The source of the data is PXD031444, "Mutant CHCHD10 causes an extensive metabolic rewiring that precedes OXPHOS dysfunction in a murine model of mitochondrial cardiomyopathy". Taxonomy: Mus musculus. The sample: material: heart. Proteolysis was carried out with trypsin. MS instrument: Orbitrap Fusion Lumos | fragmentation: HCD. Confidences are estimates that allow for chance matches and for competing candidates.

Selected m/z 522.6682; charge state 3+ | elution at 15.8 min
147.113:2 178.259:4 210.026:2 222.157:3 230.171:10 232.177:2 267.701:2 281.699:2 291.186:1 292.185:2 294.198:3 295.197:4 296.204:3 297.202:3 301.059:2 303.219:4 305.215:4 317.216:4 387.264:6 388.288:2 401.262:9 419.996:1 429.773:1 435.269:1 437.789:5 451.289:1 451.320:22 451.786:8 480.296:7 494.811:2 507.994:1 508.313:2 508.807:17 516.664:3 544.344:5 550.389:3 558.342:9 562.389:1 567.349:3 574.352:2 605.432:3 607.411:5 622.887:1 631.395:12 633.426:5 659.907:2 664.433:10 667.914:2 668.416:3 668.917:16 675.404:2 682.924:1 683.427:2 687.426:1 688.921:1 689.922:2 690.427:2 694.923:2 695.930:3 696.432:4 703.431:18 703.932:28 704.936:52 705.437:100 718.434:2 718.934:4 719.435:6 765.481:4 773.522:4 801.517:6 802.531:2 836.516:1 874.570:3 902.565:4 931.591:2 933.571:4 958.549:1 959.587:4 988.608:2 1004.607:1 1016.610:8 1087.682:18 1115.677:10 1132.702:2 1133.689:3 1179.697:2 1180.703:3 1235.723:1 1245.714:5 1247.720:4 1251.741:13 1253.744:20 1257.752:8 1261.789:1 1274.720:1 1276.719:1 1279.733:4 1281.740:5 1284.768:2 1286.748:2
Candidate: LSPK[TMTpro]ASQVK[TMTpro]
Match confidence: 0.80
Close rivals: LSK[TMTpro]PASQVK[TMTpro] [0.15]
Neutral mass: 1564.983 Da
Ions assigned (top candidate):
m/z 451.320: y1
m/z 550.389: y2
m/z 765.481: y4
m/z 836.516: y5
m/z 801.517: b5
m/z 401.262: b5(2+)
m/z 1016.610: b7
m/z 508.807: b7(2+)
m/z 1115.677: b8
m/z 558.342: b8(2+)
m/z 773.522: a5
m/z 988.608: a7
m/z 1087.682: a8
m/z 516.664: p-H2O(3+)
m/z 305.215: tag ion